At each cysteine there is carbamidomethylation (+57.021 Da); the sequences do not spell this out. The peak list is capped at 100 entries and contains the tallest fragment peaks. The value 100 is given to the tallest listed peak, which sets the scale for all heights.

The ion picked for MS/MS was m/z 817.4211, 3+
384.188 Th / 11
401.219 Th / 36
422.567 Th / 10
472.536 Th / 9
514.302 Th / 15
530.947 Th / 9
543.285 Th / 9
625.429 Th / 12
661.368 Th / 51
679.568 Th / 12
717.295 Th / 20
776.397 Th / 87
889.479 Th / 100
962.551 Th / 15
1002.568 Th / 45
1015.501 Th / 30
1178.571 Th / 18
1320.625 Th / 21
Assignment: GKPDPEMFIYAAQLLDFIPER
Assignment confidence: very likely
Elemental formula: C114H172N26O32S | Calculated monoisotopic mass: 2449.2352 Da | Precursor error: +2.6 ppm | Cleavages seen: 9 of 20 | Measured neutral mass: 2449.241 Da | Residues the ladder does not order: G1-I9, P19-R21
Ion assignments: y3-NH3 = 384.188, y3 = 401.219, y4 = 514.302, y5 = 661.368, int PDPEMF = 717.295, y6 = 776.397, y7 = 889.479, y8 = 1002.568, b9 = 1015.501, b10 = 1178.571, b12 = 1320.625

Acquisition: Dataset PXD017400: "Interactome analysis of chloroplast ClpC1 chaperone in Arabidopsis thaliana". Sample organism: Arabidopsis thaliana. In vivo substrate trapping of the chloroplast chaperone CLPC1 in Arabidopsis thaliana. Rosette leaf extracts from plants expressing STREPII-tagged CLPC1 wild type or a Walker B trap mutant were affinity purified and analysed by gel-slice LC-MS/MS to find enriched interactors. The sample: material: rosette leaf, StrepTactin affinity eluate. The protein sample was treated with trypsin for digestion. The data come from Q Exactive.